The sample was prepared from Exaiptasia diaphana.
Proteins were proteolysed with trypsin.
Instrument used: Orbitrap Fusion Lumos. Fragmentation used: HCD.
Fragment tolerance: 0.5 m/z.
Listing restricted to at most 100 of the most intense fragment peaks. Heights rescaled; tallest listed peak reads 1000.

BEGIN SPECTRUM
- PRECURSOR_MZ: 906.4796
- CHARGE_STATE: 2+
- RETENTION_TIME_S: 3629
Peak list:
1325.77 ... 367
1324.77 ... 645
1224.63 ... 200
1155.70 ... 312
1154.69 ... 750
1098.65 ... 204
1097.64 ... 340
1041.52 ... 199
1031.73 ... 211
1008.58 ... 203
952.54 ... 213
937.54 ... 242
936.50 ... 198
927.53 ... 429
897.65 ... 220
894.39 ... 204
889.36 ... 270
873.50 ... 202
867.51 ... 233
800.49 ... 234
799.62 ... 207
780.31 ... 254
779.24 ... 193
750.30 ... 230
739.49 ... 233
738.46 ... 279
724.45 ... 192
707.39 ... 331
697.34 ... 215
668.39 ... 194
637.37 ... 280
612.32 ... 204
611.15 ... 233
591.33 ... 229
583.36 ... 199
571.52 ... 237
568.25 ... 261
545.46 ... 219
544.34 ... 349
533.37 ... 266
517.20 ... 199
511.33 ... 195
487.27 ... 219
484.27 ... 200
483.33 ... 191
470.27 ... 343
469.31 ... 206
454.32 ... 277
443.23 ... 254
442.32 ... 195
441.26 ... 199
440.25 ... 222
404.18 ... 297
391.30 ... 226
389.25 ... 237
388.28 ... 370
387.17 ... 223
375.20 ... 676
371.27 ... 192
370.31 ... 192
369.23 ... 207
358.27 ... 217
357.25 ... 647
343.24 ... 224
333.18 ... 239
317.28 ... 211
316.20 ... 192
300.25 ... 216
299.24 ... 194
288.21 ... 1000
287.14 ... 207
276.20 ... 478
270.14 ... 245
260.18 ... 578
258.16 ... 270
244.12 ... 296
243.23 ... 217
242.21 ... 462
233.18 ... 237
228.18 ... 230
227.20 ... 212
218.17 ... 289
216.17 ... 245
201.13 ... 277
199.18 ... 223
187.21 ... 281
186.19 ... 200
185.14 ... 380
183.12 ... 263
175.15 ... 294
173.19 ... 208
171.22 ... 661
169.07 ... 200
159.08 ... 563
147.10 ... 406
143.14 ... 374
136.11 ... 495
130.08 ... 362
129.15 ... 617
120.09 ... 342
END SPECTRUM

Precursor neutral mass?
In daltons, 1810.945, from (m/z − 1.00728) × 2.

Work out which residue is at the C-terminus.
Lysine [K].

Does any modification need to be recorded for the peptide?
Yes. To report: carbamidomethylation on the N-terminus.

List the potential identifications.
- [+57.0215]-TESIGLGGLGYYGVAVAK (prob. 90%)

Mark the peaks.
| m/z | ion |
|---|---|
| 288.21 | b2 |
| 1154.69 | y12 |
| 375.20 | b3 |
| 357.25 | b3-H2O |
| 1324.77 | y14 |
| 129.15 | y1-H2O |
| 260.18 | a2 |
| 159.08 | b1 |
| 136.11 | immonium Y |
| 927.53 | y9 |
| 147.10 | y1 |
| 388.28 | y4 |
| 544.34 | y6 |
| 470.27 | b4-H2O |
| 1097.64 | y11 |
| 707.39 | y7 |
| 1155.70 | y12 isotope |
| 218.17 | y2 |
| 201.13 | y2-NH3 |
| 270.14 | b2-H2O |
| 867.51 | b9-H2O |
| 897.65 | precursor-H2O++ |
| 487.27 | y5 |
| 358.27 | b3-H2O isotope |
| 300.25 | y3-NH3 |
| 697.34 | b7-H2O |
| 317.28 | y3 |
| 469.31 | y5-H2O |
| 1098.65 | y11 isotope |
| 299.24 | y3-H2O |
| 371.27 | y4-NH3 |

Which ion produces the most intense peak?
m/z 288.21, ion b2, the first 2 residues (TE), charge 1+.

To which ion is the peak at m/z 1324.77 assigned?
The ion y14 accounts for m/z 1324.77: the last 14 residues (GLGGLGYYGVAVAK), charge 1+.

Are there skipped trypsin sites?
No.

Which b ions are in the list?
b1, b2 and b3.